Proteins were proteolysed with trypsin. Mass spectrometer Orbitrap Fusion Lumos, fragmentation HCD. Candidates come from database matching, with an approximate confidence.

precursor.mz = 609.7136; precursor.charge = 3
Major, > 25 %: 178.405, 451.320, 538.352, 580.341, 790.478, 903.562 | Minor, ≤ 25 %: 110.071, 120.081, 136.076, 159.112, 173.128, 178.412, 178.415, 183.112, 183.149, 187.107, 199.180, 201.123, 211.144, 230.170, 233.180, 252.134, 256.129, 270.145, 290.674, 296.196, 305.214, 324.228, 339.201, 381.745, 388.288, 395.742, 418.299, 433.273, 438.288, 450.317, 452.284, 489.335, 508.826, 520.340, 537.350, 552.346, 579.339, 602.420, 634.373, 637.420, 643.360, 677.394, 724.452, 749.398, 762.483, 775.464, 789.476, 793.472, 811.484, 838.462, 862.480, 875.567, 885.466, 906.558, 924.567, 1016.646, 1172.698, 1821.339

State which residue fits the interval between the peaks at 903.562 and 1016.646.
They sit 113.084 apart, and that matches leucine or isoleucine (L/I) (residue mass 113.084).

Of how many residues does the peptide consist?
Residue count: 11.

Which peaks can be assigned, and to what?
{"imm F": 120.081, "internal SV-28": 159.112, "internal IS-28": 173.128, "internal IS-18": 183.112, "internal PL-28": 183.149, "internal SV": 187.107, "internal IS": 201.123, "internal PL": 211.144, "whole tag": 305.214, "internal PLI": 324.228, "b1": 433.273, "y1": 451.320, "y2-18": 520.340, "y2": 538.352, "a2": 552.346, "b2": 580.341, "y3": 637.420, "b3": 677.394, "y4": 724.452, "a4": 762.483, "b4": 790.478, "y5-18": 793.472, "y5": 811.484, "a5": 875.567, "b5": 903.562, "y6-18": 906.558, "y6": 924.567, "b6": 1016.646, "b8-18": 1172.698}

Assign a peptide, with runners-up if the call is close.
(tmtpro)-QFPLIISSVSK(tmtpro) (confidence 99%)

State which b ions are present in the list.
b1, b2, b3, b4, b5 and b6.

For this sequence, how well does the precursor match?
The m/z should be 609.7127 in theory, so the error is +1.5 ppm.

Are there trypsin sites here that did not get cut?
No missed cleavages.

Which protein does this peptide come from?
U6 snRNA (guanine-N(2))-methyltransferase THUMPD2 (THUMPD2, Q9BTF0), residues 77 to 87.